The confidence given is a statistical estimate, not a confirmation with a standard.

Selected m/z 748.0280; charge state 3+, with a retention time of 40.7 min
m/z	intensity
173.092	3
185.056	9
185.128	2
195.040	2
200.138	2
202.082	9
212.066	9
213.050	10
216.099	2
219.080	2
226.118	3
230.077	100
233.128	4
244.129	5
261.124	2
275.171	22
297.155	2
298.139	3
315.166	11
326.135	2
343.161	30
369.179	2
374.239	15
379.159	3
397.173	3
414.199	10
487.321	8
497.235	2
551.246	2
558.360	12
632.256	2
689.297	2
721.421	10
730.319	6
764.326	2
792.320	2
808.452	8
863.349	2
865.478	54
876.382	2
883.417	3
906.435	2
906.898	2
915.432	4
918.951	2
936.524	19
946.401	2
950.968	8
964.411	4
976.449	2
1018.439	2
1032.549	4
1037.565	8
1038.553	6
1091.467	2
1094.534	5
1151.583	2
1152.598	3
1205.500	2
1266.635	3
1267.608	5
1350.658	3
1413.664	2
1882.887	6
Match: DNIATADKM[+15.9949]DNTAGSYALVGAK - confident, 99%
Theoretical neutral mass: 2241.0583 Da
Precursor mass error: +1.7 ppm
Explained intensity: 80%
Bonds covered: 15 of 21
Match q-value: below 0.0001
Source protein: Amidase domain-containing protein (SMACR_00502, A0A8S9A442)
Position in protein: 120-141
Residues the ladder does not order: D1-N2, T5-K8, G20-K22
Peaks accounted for: [(173.092, "int(AT)"), (185.128, "int(IA)"), (200.138, "y2-H2O"), (202.082, "a2"), (212.066, "b2-H2O"), (213.050, "b2-NH3"), (216.099, "int(NT)"), (230.077, "b2"), (244.129, "int(DK)"), (275.171, "y3"), (315.166, "a3"), (326.135, "b3-NH3"), (343.161, "b3"), (374.239, "y4"), (379.159, "int(AGSY)"), (397.173, "b4-NH3"), (414.199, "b4"), (487.321, "y5"), (497.235, "b5-H2O"), (558.360, "y6"), (689.297, "b13++"), (721.421, "y7"), (808.452, "y8"), (865.478, "y9"), (906.435, "y18-NH3++"), (936.524, "y10"), (976.449, "b9"), (1037.565, "y11"), (1091.467, "b10"), (1151.583, "y12"), (1205.500, "b11"), (1266.635, "y13"), (1413.664, "y14"), (1882.887, "y19-NH3")]

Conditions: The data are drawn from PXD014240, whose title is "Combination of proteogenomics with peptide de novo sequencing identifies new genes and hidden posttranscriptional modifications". The sample material stems from Sordaria macrospora. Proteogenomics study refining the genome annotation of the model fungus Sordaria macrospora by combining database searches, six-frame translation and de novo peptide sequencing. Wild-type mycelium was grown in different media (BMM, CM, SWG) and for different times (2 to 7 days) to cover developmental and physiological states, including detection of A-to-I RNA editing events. Recorded for this sample: strain: R19027 (wild type); genotype: wild type; genome: PRJNA391581; material: mycelium; time: 7 days; medium: BMM liquid medium; method: trypsin digestion, pH 8. Proteins were digested with trypsin.